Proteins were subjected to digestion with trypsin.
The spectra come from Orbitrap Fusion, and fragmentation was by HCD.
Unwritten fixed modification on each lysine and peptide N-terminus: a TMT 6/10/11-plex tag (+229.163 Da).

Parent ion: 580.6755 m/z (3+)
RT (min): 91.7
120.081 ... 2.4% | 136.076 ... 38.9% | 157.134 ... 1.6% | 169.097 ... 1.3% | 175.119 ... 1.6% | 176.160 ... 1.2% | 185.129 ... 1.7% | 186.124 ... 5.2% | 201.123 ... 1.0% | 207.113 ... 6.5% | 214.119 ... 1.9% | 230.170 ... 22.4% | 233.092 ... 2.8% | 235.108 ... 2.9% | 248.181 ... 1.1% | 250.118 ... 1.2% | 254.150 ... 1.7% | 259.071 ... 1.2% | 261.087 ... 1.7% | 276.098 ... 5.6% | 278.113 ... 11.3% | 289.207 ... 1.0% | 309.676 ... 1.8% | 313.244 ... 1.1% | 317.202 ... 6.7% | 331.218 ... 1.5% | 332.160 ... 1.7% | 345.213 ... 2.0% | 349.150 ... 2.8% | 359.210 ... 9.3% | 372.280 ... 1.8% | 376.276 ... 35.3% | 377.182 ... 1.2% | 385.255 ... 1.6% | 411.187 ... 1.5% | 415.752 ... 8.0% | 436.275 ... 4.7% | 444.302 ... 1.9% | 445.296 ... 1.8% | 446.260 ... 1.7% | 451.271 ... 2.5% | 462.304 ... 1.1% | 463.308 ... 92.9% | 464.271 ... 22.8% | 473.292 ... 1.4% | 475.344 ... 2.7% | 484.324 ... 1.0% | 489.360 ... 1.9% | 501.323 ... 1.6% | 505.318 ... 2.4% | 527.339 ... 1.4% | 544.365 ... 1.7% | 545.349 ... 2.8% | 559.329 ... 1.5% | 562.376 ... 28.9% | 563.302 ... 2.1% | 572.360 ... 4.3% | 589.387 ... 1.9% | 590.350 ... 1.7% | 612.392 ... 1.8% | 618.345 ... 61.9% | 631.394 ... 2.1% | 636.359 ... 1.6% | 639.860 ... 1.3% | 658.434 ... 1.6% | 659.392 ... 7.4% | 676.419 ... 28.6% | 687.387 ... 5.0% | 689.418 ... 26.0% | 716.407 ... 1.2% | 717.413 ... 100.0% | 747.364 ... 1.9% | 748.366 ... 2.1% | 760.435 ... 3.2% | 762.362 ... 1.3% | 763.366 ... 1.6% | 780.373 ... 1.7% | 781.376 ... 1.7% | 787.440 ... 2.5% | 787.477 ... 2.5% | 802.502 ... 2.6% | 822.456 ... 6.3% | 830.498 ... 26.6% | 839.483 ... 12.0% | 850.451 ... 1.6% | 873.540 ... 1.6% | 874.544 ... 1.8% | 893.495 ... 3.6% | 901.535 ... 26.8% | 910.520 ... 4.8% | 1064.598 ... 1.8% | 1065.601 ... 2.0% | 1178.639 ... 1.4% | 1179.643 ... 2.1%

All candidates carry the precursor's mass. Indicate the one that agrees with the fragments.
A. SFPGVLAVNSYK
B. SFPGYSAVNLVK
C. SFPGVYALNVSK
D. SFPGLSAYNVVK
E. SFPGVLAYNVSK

E

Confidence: 99%
Peak annotations:
376.276,y1 +K
463.308,y2 +S
562.376,y3 +V
676.419,y4 +N
839.483,y5 +Y
910.520,y6 +A
590.350,y9 2+ +GVL
317.202,b1 +S
464.271,b2 +F
618.345,b4 +PG
717.413,b5 +V
830.498,b6 +L
901.535,b7 +A
1064.598,b8 +Y
1178.639,b9 +N
445.296,y2-H2O
544.365,y3-H2O
545.349,y3-NH3
659.392,y4-NH3
822.456,y5-NH3
893.495,y6-NH3
446.260,b2-H2O
289.207,a1
436.275,a2
689.418,a5
802.502,a6
873.540,a7
157.134,internal LA-CO
185.129,internal LA
186.124,internal NV-CO
207.113,internal AY-CO
214.119,internal NV
235.108,internal AY
250.118,internal YN-CO
254.150,internal PGV
278.113,internal YN
349.150,internal AYN
377.182,internal YNV
120.081,immonium F
136.076,immonium Y
230.170,intact tag
874.544,a7 isotope
1065.601,b8 isotope